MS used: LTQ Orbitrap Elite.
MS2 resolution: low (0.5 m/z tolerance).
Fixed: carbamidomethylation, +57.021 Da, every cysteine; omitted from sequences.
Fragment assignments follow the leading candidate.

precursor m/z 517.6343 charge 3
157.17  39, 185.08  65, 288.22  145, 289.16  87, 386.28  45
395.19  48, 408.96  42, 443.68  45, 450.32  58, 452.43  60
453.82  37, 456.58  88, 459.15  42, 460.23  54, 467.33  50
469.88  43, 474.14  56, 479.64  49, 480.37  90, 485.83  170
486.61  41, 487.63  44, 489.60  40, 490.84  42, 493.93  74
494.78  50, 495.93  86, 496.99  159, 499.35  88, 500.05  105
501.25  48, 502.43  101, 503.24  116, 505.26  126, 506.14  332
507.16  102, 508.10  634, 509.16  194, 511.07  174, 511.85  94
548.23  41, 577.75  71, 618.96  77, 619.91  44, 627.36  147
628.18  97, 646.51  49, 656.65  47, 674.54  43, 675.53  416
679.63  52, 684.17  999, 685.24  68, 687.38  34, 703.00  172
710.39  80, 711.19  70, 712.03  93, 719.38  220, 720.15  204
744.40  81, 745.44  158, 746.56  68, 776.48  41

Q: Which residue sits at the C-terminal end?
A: K = lysine.

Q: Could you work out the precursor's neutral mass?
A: The calculation (m/z − 1.00728) × 3 returns 1549.881 Da.

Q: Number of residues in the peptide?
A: Residues: 13.

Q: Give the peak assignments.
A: 452.43 y7++ | 627.36 y10++ | 684.17 y11++ | 456.58 y11+++ | 719.38 y12++ | 185.08 b2 | 703.00 b12++ | 745.44 b7-H2O | 157.17 a2 | 746.56 b7-H2O isotope

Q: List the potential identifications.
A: IAIVNHDKCKPKK, secure

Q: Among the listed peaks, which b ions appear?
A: b2 and b12.